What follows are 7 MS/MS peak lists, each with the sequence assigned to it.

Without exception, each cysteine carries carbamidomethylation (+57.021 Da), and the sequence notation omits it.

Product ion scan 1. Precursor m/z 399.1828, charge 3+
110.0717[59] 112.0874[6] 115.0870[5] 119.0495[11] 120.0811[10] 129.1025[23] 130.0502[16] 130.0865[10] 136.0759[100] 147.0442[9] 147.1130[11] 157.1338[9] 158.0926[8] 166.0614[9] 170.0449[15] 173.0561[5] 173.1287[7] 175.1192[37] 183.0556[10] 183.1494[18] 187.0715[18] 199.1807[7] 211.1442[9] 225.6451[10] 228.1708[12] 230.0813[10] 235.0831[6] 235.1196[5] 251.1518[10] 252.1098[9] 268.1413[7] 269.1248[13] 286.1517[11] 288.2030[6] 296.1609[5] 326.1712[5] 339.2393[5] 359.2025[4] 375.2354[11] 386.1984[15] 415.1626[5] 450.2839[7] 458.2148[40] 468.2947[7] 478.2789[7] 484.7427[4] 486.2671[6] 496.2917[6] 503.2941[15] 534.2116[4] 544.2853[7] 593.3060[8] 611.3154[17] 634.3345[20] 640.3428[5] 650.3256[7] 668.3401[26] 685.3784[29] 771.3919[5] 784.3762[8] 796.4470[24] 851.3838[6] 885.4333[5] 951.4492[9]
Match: YM(+15.99)NHMQSLR
Reliability: near certain
Runners-up: none close
Fragment ions: imm Y at 136.0759, imm H at 110.0717, y1 at 175.1192, y5 at 634.3345, y6^2+ at 386.1984, y4 at 503.2941, y3 at 375.2354, y1-NH3 at 158.0926, y2 at 288.2030, y4-NH3 at 486.2671, imm R-NH3 at 112.0874, y6 at 771.3919, y7 at 885.4333

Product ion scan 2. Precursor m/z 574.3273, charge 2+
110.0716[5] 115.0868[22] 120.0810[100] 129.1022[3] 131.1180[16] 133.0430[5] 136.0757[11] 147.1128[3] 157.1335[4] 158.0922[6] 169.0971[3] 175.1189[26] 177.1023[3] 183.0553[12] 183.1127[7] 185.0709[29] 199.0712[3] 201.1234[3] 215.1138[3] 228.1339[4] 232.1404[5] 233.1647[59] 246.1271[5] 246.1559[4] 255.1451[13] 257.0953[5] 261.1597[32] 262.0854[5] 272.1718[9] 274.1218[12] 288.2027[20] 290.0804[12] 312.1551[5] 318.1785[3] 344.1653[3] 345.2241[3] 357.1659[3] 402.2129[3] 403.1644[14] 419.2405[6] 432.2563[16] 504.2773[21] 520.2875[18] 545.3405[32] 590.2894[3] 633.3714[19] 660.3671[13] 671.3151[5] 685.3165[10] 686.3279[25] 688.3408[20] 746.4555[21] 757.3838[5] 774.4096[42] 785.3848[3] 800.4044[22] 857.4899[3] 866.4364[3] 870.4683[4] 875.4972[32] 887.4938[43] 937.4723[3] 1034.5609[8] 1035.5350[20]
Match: IFINDISIGR
Reliability: near certain
Runners-up: none close
Fragment ions: imm F at 120.0810, a2 at 233.1647, y8 at 887.4938, y7 at 774.4096, b2 at 261.1597, y5 at 545.3405, y1 at 175.1189, y4 at 432.2563, y6 at 660.3671, y9 at 1034.5609, internal IS-H2O at 183.1127, y1-NH3 at 158.0922, y7-NH3 at 757.3838, y2 at 232.1404, internal IN at 228.1339, y8-NH3 at 870.4683, y2-NH3 at 215.1138, y3 at 345.2241, internal IS at 201.1234

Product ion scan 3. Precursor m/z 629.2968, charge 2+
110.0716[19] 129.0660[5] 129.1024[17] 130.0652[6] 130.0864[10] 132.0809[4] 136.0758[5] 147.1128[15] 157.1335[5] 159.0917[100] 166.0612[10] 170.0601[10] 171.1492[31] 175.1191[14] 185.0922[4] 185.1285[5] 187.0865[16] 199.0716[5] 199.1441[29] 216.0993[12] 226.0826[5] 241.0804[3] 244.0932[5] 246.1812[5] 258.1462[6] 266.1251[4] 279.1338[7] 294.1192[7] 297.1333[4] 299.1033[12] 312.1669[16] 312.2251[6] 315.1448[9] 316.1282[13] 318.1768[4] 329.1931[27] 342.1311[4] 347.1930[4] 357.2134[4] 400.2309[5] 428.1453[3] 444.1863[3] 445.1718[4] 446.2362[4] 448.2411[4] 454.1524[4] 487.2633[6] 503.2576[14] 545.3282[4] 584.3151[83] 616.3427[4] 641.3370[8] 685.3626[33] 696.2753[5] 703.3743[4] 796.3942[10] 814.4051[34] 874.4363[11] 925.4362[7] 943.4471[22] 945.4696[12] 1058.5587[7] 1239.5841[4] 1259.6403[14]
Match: GAWEETPSAPGR
Reliability: near certain
Runners-up: none close
Fragment ions: imm W at 159.0917, y6 at 584.3151, y8 at 814.4051, y7 at 685.3626, y3 at 329.1931, y9 at 943.4471, y3-NH3 at 312.1669, y1 at 175.1191, internal WE at 316.1282, y8-H2O at 796.3942, b3 at 315.1448, y9-H2O at 925.4362, y5 at 487.2633, b2 at 129.0660, y4 at 400.2309, b3-H2O at 297.1333, internal PS at 185.0922, internal WEE at 445.1718, b4 at 444.1863

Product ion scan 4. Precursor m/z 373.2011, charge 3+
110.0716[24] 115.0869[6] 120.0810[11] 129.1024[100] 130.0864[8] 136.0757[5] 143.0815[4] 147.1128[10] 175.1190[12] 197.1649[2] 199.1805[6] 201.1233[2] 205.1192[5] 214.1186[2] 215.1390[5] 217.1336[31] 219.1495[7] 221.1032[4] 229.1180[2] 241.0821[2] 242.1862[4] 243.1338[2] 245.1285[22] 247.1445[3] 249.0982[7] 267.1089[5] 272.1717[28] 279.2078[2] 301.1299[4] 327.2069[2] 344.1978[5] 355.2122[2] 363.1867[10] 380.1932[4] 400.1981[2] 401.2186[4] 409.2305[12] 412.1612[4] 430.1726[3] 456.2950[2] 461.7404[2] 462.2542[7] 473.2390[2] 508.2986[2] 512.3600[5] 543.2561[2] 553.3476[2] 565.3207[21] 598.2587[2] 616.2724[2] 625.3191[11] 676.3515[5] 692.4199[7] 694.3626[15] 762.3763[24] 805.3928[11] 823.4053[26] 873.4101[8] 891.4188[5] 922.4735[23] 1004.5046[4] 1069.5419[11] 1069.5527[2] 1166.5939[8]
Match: LLEHYVSEK
Reliability: near certain
Runners-up: none close
Fragment ions: y1-H2O at 129.1024, y6 at 762.3763, imm H at 110.0716, y5 at 625.3191, y3 at 363.1867, y1 at 147.1128, y7-H2O at 873.4101, y1-NH3 at 130.0864, y4 at 462.2542, a2 at 199.1805, imm Y at 136.0757, y7 at 891.4188, y8 at 1004.5046, internal LEH at 380.1932, internal EHY-H2O at 412.1612, b4^2+ at 247.1445, internal EHY at 430.1726, internal LEHY at 543.2561, internal HYV at 400.1981

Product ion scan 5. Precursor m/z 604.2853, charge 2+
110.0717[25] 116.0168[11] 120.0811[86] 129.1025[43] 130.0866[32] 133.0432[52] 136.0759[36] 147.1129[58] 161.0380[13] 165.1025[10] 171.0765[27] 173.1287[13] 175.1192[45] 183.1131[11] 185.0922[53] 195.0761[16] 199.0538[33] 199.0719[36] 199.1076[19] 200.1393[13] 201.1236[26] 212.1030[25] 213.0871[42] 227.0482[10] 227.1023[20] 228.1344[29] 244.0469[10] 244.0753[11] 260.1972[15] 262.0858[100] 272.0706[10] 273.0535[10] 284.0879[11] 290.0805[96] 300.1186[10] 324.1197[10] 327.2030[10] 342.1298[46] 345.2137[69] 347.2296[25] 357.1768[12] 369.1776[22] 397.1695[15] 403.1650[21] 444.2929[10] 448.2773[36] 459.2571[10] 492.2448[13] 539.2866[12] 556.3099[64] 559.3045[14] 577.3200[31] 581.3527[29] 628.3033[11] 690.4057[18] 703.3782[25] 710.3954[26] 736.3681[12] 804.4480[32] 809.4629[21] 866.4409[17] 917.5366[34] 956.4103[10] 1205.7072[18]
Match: DPEYFPNPTK
Reliability: near certain
Runners-up: none close
Fragment ions: imm F at 120.0811, y3 at 345.2137, y5 at 556.3099, y1 at 147.1129, a2 at 185.0922, b3 at 342.1298, y1-H2O at 129.1025, b2 at 213.0871, imm Y at 136.0759, y1-NH3 at 130.0866, y6 at 703.3782, y7 at 866.4409, b2-H2O at 195.0761, y5-NH3 at 539.2866, y4 at 459.2571, b3-H2O at 324.1197, y3-H2O at 327.2030

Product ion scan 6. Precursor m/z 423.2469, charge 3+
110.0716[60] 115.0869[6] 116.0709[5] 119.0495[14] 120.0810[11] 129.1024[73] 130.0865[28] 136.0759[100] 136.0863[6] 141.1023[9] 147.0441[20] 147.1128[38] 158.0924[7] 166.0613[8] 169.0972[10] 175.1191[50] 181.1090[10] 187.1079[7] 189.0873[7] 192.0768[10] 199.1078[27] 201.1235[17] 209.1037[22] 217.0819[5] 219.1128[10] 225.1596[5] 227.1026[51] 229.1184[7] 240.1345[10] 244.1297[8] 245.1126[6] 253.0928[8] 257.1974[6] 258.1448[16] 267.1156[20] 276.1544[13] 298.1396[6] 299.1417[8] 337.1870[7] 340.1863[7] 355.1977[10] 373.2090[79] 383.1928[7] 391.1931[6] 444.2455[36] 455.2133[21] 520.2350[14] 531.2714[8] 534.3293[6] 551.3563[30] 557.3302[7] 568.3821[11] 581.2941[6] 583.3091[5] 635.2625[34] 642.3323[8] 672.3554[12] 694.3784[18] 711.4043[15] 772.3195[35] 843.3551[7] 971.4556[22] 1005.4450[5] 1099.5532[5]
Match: KKPEIDIAPEK
Reliability: near certain
Runners-up: none close
Fragment ions: y3 at 373.2090, b2^2+ at 129.1024, y1 at 147.1128, y4 at 444.2455, y1-NH3 at 130.0865, internal PEID at 455.2133, b6-NH3 at 694.3784, y2-H2O at 258.1448, b6 at 711.4043, y2 at 276.1544, y6 at 672.3554, y3-H2O at 355.1977, y5 at 557.3302, internal PEI at 340.1863, y3^2+ at 187.1079, b2 at 257.1974, internal APE at 298.1396

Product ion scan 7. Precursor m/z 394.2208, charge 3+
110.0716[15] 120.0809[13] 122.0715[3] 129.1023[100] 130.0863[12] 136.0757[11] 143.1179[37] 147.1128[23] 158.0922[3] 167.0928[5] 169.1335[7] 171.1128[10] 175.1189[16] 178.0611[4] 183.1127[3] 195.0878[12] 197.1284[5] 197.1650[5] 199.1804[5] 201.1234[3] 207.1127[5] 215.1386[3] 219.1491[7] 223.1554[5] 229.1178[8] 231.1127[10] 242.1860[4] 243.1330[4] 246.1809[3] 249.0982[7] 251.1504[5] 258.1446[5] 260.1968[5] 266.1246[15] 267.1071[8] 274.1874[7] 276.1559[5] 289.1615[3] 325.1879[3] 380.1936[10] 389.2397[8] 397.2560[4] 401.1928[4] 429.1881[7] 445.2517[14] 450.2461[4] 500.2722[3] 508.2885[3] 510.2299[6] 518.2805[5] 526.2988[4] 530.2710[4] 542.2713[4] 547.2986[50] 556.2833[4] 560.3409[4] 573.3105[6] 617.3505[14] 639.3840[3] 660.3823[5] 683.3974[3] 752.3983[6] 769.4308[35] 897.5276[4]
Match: GHAYLLEHIK
Reliability: near certain
Runners-up: none close
Fragment ions: y1-H2O at 129.1023, y1 at 147.1128, b3 at 266.1246, imm H at 110.0716, y1-NH3 at 130.0863, b2 at 195.0878, imm Y at 136.0757, internal LEH at 380.1936, b4 at 429.1881, y2 at 260.1968, a2 at 167.0928, y2-H2O at 242.1860, y7-H2O at 897.5276, y4 at 526.2988, y3 at 397.2560, b5 at 542.2713, a4 at 401.1928, y5 at 639.3840, y4-H2O at 508.2885

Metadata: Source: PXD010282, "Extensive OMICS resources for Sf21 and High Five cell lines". Organisms in this study: Spodoptera frugiperda and Trichoplusia ni. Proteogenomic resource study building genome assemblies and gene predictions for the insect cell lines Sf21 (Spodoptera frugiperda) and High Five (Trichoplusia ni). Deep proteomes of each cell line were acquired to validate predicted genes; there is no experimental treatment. Digestion: trypsin. Charge deconvolution was applied to those fragments whose charge was readable.